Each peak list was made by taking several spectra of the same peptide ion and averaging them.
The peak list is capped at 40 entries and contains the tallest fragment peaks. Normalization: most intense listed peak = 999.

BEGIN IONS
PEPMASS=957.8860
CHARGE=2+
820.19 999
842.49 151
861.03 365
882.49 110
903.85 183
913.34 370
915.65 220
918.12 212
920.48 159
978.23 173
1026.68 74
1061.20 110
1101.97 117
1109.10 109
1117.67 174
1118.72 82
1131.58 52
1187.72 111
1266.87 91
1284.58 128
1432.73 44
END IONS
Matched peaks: 1117.67 = y9, 1284.58 = y10 +S[+79.9663], 913.34 = b7, 1118.72 = y9 M+1
Peptide: PGS[+79.9663]T[+79.9663]KS[+79.9663]DTKLENEIR
Confidence: possible
Competing matches: PGS[+79.9663]TKS[+79.9663]DT[+79.9663]KLENEIR, unlikely; PGS[+79.9663]T[+79.9663]KSDT[+79.9663]KLENEIR, unlikely
The fragments leave the site open.

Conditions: Derived from Plasmodium falciparum. For these spectra the fragmentation method was CID. Fragment tolerance: 0.5 m/z.